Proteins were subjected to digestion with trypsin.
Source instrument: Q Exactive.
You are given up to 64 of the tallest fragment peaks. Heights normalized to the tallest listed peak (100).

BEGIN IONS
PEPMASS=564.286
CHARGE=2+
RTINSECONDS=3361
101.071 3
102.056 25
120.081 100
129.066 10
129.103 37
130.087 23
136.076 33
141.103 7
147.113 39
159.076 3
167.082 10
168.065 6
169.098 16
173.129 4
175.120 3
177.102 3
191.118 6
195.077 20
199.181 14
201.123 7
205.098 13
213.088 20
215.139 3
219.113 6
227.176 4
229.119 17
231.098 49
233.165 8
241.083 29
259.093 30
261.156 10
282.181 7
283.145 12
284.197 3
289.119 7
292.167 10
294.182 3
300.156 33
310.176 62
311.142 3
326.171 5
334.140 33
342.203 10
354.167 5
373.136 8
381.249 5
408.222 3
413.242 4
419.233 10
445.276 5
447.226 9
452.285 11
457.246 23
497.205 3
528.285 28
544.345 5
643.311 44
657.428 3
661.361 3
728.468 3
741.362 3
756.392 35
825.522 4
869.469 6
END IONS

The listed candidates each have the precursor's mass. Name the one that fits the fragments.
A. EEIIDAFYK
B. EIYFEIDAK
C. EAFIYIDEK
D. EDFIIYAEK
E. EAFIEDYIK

Result: A, EEIIDAFYK.

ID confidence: 99%
Peak annotations: y1 147.113, y2 310.176, y3 457.246, y4 528.285, y5 643.311, y6 756.392, y7 869.469, b2 259.093, y1-H2O 129.103, y1-NH3 130.087, y2-H2O 292.167, b2-H2O 241.083, b3-H2O 354.167, a1 102.056, a2 231.098, internal-AF-CO 191.118, internal-II-CO 199.181, internal-ID-CO 201.123, internal-AF 219.113, internal-II 227.176, internal-ID 229.119, internal-FY-CO 283.145, internal-IDA 300.156, internal-FY 311.142, internal-DAF 334.140, internal-IID 342.203, internal-IIDA 413.242, internal-IDAF 447.226, internal-DAFY 497.205, imm. F 120.081, imm. Y 136.076
Further peaks fit a co-eluting peptide: FGVPAIVAINK, 2+, precursor 564.84. Ions: b2 205.098, y2 261.156, y4 445.276, y5 544.345, y6 657.428, y7 728.468, y8 825.522